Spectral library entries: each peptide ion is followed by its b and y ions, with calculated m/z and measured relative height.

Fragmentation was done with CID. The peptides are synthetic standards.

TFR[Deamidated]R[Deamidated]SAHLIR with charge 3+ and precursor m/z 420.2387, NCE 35
BEGIN PEAKS
m/z = 249.123 RelativeIntensity = 70 ann = b2
m/z = 269.677 RelativeIntensity = 10 ann = y4 2+
m/z = 348.711 RelativeIntensity = 60 ann = y6 2+
m/z = 401.287 RelativeIntensity = 20 ann = y3
m/z = 406.208 RelativeIntensity = 999 ann = b3
m/z = 427.254 RelativeIntensity = 70 ann = y7 2+
m/z = 505.796 RelativeIntensity = 350 ann = y8 2+
m/z = 538.346 RelativeIntensity = 10 ann = y4
m/z = 579.331 RelativeIntensity = 20 ann = y9 2+
END PEAKS

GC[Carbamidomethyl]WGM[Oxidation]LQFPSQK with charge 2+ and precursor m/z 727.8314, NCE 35
BEGIN PEAKS
m/z = 218.059 RelativeIntensity = 10 ann = b2
m/z = 275.171 RelativeIntensity = 20 ann = y2
m/z = 362.203 RelativeIntensity = 60 ann = y3
m/z = 404.139 RelativeIntensity = 40 ann = b3
m/z = 424.237 RelativeIntensity = 10 ann = y7 2+
m/z = 459.256 RelativeIntensity = 999 ann = y4
m/z = 461.160 RelativeIntensity = 30 ann = b4
m/z = 606.325 RelativeIntensity = 649 ann = y5
m/z = 608.196 RelativeIntensity = 90 ann = b5
m/z = 619.305 RelativeIntensity = 549 ann = y10 2+
m/z = 699.321 RelativeIntensity = 100 ann = y11 2+
m/z = 734.383 RelativeIntensity = 70 ann = y6
m/z = 847.467 RelativeIntensity = 180 ann = y7
m/z = 849.338 RelativeIntensity = 310 ann = b7
m/z = 994.503 RelativeIntensity = 90 ann = y8
m/z = 996.407 RelativeIntensity = 719 ann = b8
m/z = 1051.524 RelativeIntensity = 290 ann = y9
m/z = 1093.459 RelativeIntensity = 40 ann = b9
m/z = 1180.491 RelativeIntensity = 30 ann = b10
m/z = 1237.603 RelativeIntensity = 100 ann = y10
m/z = 1308.550 RelativeIntensity = 90 ann = b11
END PEAKS

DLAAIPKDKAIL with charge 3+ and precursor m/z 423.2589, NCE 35
BEGIN PEAKS
m/z = 229.118 RelativeIntensity = 389 ann = b2
m/z = 300.155 RelativeIntensity = 55 ann = b3
m/z = 392.750 RelativeIntensity = 166 ann = y7 2+
m/z = 449.292 RelativeIntensity = 74 ann = y8 2+
m/z = 484.811 RelativeIntensity = 833 ann = y9 2+
m/z = 520.329 RelativeIntensity = 999 ann = y10 2+
m/z = 568.837 RelativeIntensity = 37 ann = b11 2+
m/z = 576.871 RelativeIntensity = 19 ann = y11 2+
m/z = 784.493 RelativeIntensity = 55 ann = y7
END PEAKS

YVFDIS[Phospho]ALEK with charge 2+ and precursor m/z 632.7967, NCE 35
BEGIN PEAKS
m/z = 263.139 RelativeIntensity = 290 ann = b2
m/z = 276.155 RelativeIntensity = 50 ann = y2
m/z = 389.239 RelativeIntensity = 20 ann = y3
m/z = 410.207 RelativeIntensity = 70 ann = b3
m/z = 428.197 RelativeIntensity = 20 ann = y7 2+
m/z = 460.277 RelativeIntensity = 40 ann = y4
m/z = 501.731 RelativeIntensity = 210 ann = y8 2+
m/z = 525.234 RelativeIntensity = 120 ann = b4
m/z = 551.265 RelativeIntensity = 50 ann = y9 2+
m/z = 740.359 RelativeIntensity = 100 ann = y6
m/z = 805.317 RelativeIntensity = 30 ann = b6
m/z = 855.386 RelativeIntensity = 200 ann = y7
m/z = 876.354 RelativeIntensity = 20 ann = b7
m/z = 989.438 RelativeIntensity = 10 ann = b8
m/z = 1002.454 RelativeIntensity = 999 ann = y8
m/z = 1101.523 RelativeIntensity = 20 ann = y9
m/z = 1118.481 RelativeIntensity = 30 ann = b9
END PEAKS

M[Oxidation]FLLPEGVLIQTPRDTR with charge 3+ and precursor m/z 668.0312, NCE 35
BEGIN PEAKS
m/z = 276.167 RelativeIntensity = 50 ann = y2
m/z = 295.111 RelativeIntensity = 70 ann = b2
m/z = 408.195 RelativeIntensity = 200 ann = b3
m/z = 493.773 RelativeIntensity = 20 ann = y8 2+
m/z = 521.279 RelativeIntensity = 110 ann = b4
m/z = 628.359 RelativeIntensity = 20 ann = y11 2+
m/z = 741.407 RelativeIntensity = 999 ann = y13 2+
m/z = 797.949 RelativeIntensity = 430 ann = y14 2+
m/z = 854.491 RelativeIntensity = 320 ann = y15 2+
m/z = 863.963 RelativeIntensity = 60 ann = b15 2+
m/z = 928.025 RelativeIntensity = 30 ann = y16 2+
END PEAKS

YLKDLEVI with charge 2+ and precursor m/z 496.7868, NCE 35
BEGIN PEAKS
m/z = 231.170 RelativeIntensity = 140 ann = y2
m/z = 277.155 RelativeIntensity = 160 ann = b2
m/z = 360.213 RelativeIntensity = 40 ann = y3
m/z = 381.705 RelativeIntensity = 50 ann = b6 2+
m/z = 405.250 RelativeIntensity = 50 ann = b3
m/z = 431.239 RelativeIntensity = 669 ann = b7 2+
m/z = 588.324 RelativeIntensity = 10 ann = y5
m/z = 633.361 RelativeIntensity = 80 ann = b5
m/z = 716.419 RelativeIntensity = 440 ann = y6
m/z = 762.403 RelativeIntensity = 450 ann = b6
m/z = 829.503 RelativeIntensity = 20 ann = y7
m/z = 861.472 RelativeIntensity = 999 ann = b7
END PEAKS

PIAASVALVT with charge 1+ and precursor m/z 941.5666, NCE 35
BEGIN PEAKS
m/z = 282.181 RelativeIntensity = 10 ann = b3
m/z = 353.218 RelativeIntensity = 100 ann = b4
m/z = 440.250 RelativeIntensity = 10 ann = b5
m/z = 539.319 RelativeIntensity = 50 ann = b6
m/z = 610.356 RelativeIntensity = 120 ann = b7
m/z = 660.393 RelativeIntensity = 10 ann = y7
m/z = 723.440 RelativeIntensity = 370 ann = b8
m/z = 822.508 RelativeIntensity = 999 ann = b9
END PEAKS

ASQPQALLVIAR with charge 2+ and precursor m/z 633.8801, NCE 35
BEGIN PEAKS
m/z = 246.156 RelativeIntensity = 50 ann = y2
m/z = 287.135 RelativeIntensity = 40 ann = b3
m/z = 359.240 RelativeIntensity = 100 ann = y3
m/z = 384.188 RelativeIntensity = 20 ann = b4
m/z = 458.309 RelativeIntensity = 110 ann = y4
m/z = 490.816 RelativeIntensity = 400 ann = y9 2+
m/z = 512.246 RelativeIntensity = 30 ann = b5
m/z = 554.846 RelativeIntensity = 180 ann = y10 2+
m/z = 571.393 RelativeIntensity = 120 ann = y5
m/z = 583.283 RelativeIntensity = 60 ann = b6
m/z = 598.362 RelativeIntensity = 30 ann = y11 2+
m/z = 684.477 RelativeIntensity = 80 ann = y6
m/z = 696.367 RelativeIntensity = 60 ann = b7
m/z = 755.514 RelativeIntensity = 60 ann = y7
m/z = 809.452 RelativeIntensity = 60 ann = b8
m/z = 883.572 RelativeIntensity = 20 ann = y8
m/z = 908.520 RelativeIntensity = 90 ann = b9
m/z = 980.625 RelativeIntensity = 999 ann = y9
m/z = 1021.604 RelativeIntensity = 60 ann = b10
m/z = 1092.641 RelativeIntensity = 30 ann = b11
END PEAKS

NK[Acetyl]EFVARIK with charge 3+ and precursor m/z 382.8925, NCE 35
BEGIN PEAKS
m/z = 130.602 RelativeIntensity = 20 ann = y2 2+
m/z = 147.113 RelativeIntensity = 30 ann = y1
m/z = 244.171 RelativeIntensity = 70 ann = y4 2+
m/z = 260.197 RelativeIntensity = 10 ann = y2
m/z = 285.156 RelativeIntensity = 300 ann = b2
m/z = 293.705 RelativeIntensity = 80 ann = y5 2+
m/z = 367.240 RelativeIntensity = 350 ann = y6 2+
m/z = 414.198 RelativeIntensity = 40 ann = b3
m/z = 416.298 RelativeIntensity = 40 ann = y3
m/z = 431.761 RelativeIntensity = 999 ann = y7 2+
m/z = 444.240 RelativeIntensity = 50 ann = b7 2+
m/z = 487.335 RelativeIntensity = 220 ann = y4
m/z = 500.782 RelativeIntensity = 60 ann = b8 2+
m/z = 516.814 RelativeIntensity = 440 ann = y8 2+
m/z = 561.267 RelativeIntensity = 80 ann = b4
m/z = 586.404 RelativeIntensity = 30 ann = y5
m/z = 660.335 RelativeIntensity = 10 ann = b5
END PEAKS

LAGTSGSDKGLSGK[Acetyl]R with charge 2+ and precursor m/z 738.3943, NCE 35
BEGIN PEAKS
m/z = 242.150 RelativeIntensity = 30 ann = b3
m/z = 343.198 RelativeIntensity = 90 ann = b4
m/z = 345.224 RelativeIntensity = 60 ann = y2
m/z = 394.243 RelativeIntensity = 70 ann = y7 2+
m/z = 402.246 RelativeIntensity = 130 ann = y3
m/z = 430.230 RelativeIntensity = 20 ann = b5
m/z = 437.717 RelativeIntensity = 20 ann = b10 2+
m/z = 487.251 RelativeIntensity = 120 ann = b6
m/z = 489.278 RelativeIntensity = 280 ann = y4
m/z = 494.259 RelativeIntensity = 50 ann = b11 2+
m/z = 495.272 RelativeIntensity = 70 ann = y9 2+
m/z = 523.783 RelativeIntensity = 80 ann = y10 2+
m/z = 537.775 RelativeIntensity = 80 ann = b12 2+
m/z = 566.286 RelativeIntensity = 40 ann = b13 2+
m/z = 567.299 RelativeIntensity = 310 ann = y11 2+
m/z = 574.283 RelativeIntensity = 140 ann = b7
m/z = 602.362 RelativeIntensity = 160 ann = y5
m/z = 617.823 RelativeIntensity = 130 ann = y12 2+
m/z = 646.334 RelativeIntensity = 999 ann = y13 2+
m/z = 659.383 RelativeIntensity = 929 ann = y6
m/z = 681.852 RelativeIntensity = 490 ann = y14 2+
m/z = 689.310 RelativeIntensity = 310 ann = b8
m/z = 787.478 RelativeIntensity = 579 ann = y7
m/z = 817.405 RelativeIntensity = 70 ann = b9
m/z = 874.427 RelativeIntensity = 50 ann = b10
m/z = 902.505 RelativeIntensity = 180 ann = y8
m/z = 987.511 RelativeIntensity = 130 ann = b11
m/z = 989.537 RelativeIntensity = 170 ann = y9
m/z = 1046.559 RelativeIntensity = 330 ann = y10
m/z = 1074.543 RelativeIntensity = 20 ann = b12
m/z = 1133.591 RelativeIntensity = 240 ann = y11
m/z = 1234.639 RelativeIntensity = 30 ann = y12
m/z = 1291.660 RelativeIntensity = 50 ann = y13
m/z = 1301.670 RelativeIntensity = 70 ann = b14
END PEAKS

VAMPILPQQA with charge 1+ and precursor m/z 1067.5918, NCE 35
BEGIN PEAKS
m/z = 443.225 RelativeIntensity = 999 ann = y4
m/z = 512.290 RelativeIntensity = 20 ann = b5
m/z = 556.309 RelativeIntensity = 250 ann = y5
m/z = 625.374 RelativeIntensity = 310 ann = b6
m/z = 722.427 RelativeIntensity = 30 ann = b7
m/z = 766.446 RelativeIntensity = 949 ann = y7
m/z = 850.486 RelativeIntensity = 120 ann = b8
m/z = 897.486 RelativeIntensity = 420 ann = y8
m/z = 978.544 RelativeIntensity = 949 ann = b9
END PEAKS

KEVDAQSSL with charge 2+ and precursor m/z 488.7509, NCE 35
BEGIN PEAKS
m/z = 219.134 RelativeIntensity = 300 ann = y2
m/z = 258.145 RelativeIntensity = 30 ann = b2
m/z = 306.166 RelativeIntensity = 460 ann = y3
m/z = 336.172 RelativeIntensity = 90 ann = b6 2+
m/z = 357.213 RelativeIntensity = 360 ann = b3
m/z = 379.688 RelativeIntensity = 50 ann = b7 2+
m/z = 423.204 RelativeIntensity = 140 ann = b8 2+
m/z = 434.225 RelativeIntensity = 280 ann = y4
m/z = 472.240 RelativeIntensity = 220 ann = b4
m/z = 505.262 RelativeIntensity = 110 ann = y5
m/z = 543.277 RelativeIntensity = 370 ann = b5
m/z = 620.289 RelativeIntensity = 220 ann = y6
m/z = 671.336 RelativeIntensity = 999 ann = b6
m/z = 719.357 RelativeIntensity = 60 ann = y7
m/z = 758.368 RelativeIntensity = 509 ann = b7
m/z = 845.400 RelativeIntensity = 679 ann = b8
m/z = 848.400 RelativeIntensity = 10 ann = y8
END PEAKS

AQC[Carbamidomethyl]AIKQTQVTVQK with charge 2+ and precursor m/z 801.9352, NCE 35
BEGIN PEAKS
m/z = 275.171 RelativeIntensity = 119 ann = y2
m/z = 360.134 RelativeIntensity = 119 ann = b3
m/z = 374.240 RelativeIntensity = 164 ann = y3
m/z = 400.708 RelativeIntensity = 60 ann = b7 2+
m/z = 431.171 RelativeIntensity = 224 ann = b4
m/z = 475.287 RelativeIntensity = 388 ann = y4
m/z = 515.261 RelativeIntensity = 45 ann = b9 2+
m/z = 530.311 RelativeIntensity = 60 ann = y9 2+
m/z = 544.255 RelativeIntensity = 358 ann = b5
m/z = 564.795 RelativeIntensity = 45 ann = b10 2+
m/z = 574.356 RelativeIntensity = 343 ann = y5
m/z = 586.854 RelativeIntensity = 15 ann = y10 2+
m/z = 615.319 RelativeIntensity = 104 ann = b11 2+
m/z = 622.372 RelativeIntensity = 75 ann = y11 2+
m/z = 672.350 RelativeIntensity = 134 ann = b6
m/z = 702.414 RelativeIntensity = 969 ann = y6
m/z = 728.882 RelativeIntensity = 45 ann = b13 2+
m/z = 766.417 RelativeIntensity = 194 ann = y13 2+
m/z = 901.456 RelativeIntensity = 179 ann = b8
m/z = 931.521 RelativeIntensity = 760 ann = y8
m/z = 1029.515 RelativeIntensity = 179 ann = b9
m/z = 1059.616 RelativeIntensity = 999 ann = y9
m/z = 1128.583 RelativeIntensity = 343 ann = b10
m/z = 1172.700 RelativeIntensity = 283 ann = y10
m/z = 1229.631 RelativeIntensity = 164 ann = b11
m/z = 1243.737 RelativeIntensity = 149 ann = y11
m/z = 1328.699 RelativeIntensity = 447 ann = b12
m/z = 1403.767 RelativeIntensity = 104 ann = y12
m/z = 1456.758 RelativeIntensity = 119 ann = b13
END PEAKS